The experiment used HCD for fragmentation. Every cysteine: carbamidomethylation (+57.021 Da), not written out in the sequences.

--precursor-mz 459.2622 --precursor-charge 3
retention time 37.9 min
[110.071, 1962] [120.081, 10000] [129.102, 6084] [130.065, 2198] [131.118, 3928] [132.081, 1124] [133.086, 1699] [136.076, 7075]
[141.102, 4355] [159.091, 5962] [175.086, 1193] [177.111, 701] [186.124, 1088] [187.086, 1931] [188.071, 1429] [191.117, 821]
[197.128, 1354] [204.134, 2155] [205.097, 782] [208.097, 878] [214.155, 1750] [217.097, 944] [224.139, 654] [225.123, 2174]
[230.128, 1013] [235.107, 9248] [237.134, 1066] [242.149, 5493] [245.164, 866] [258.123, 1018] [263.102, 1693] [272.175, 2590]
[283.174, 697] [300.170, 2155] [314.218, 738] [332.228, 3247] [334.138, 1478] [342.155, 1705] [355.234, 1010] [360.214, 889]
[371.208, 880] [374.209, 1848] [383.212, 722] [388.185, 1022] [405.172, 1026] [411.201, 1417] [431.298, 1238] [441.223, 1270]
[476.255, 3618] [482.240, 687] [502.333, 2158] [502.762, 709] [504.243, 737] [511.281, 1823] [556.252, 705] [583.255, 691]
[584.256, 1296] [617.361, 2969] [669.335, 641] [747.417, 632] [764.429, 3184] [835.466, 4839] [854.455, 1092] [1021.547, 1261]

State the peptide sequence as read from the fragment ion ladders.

Precursor m/z 459.2622 at 3+ works out to 1374.765 Da neutral mass.

Beginning at water plus a proton (19.018), read the y ions from the C-terminus:
y2 204.134: +185.116 = a gap (could be G + K, in either order)
y3 332.228: +128.094 = K
y4 431.298: +99.070 = V
y5 502.333: +71.035 = A
y6 617.361: +115.028 = D
y7 764.429: +147.068 = F
y8 835.466: +71.037 = A
y9 1021.547: +186.081 = W
The last y ion falls 354.23 short of MH+, which corresponds to residues not identified by this step

In the b series, reading runs from the N-terminus and begins at a proton (1.007):
b2 242.149: +241.142 = a gap (could be L/I + Q, in either order)
b3 355.234: +113.085 = L/I

The steps fix {241.142}LWAFDAVK{185.116}, where a mass stands for residues that they leave open. Any L could be I.

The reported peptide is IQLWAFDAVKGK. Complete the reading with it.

IQ weighs 241.143, for the gap of 241.142.
GK weighs 185.116, for the gap of 185.116.
Peptide mass: 1374.766 Da (calculated).

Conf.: secure
Labelled peaks:
| m/z | ion |
|---|---|
| 120.081 | imm F |
| 129.102 | y1-H2O |
| 159.091 | imm W |
| 186.124 | y2-H2O |
| 204.134 | y2 |
| 214.155 | a2 |
| 224.139 | b2-H2O |
| 225.123 | b2-NH3 |
| 242.149 | b2 |
| 314.218 | y3-H2O |
| 332.228 | y3 |
| 334.138 | int AFD |
| 355.234 | b3 |
| 371.208 | int LWA |
| 374.209 | y7-NH3^2 |
| 431.298 | y4 |
| 502.333 | y5 |
| 502.762 | y9-NH3^2 |
| 511.281 | y9^2 |
| 617.361 | y6 |
| 764.429 | y7 |
| 835.466 | y8 |
| 1021.547 | y9 |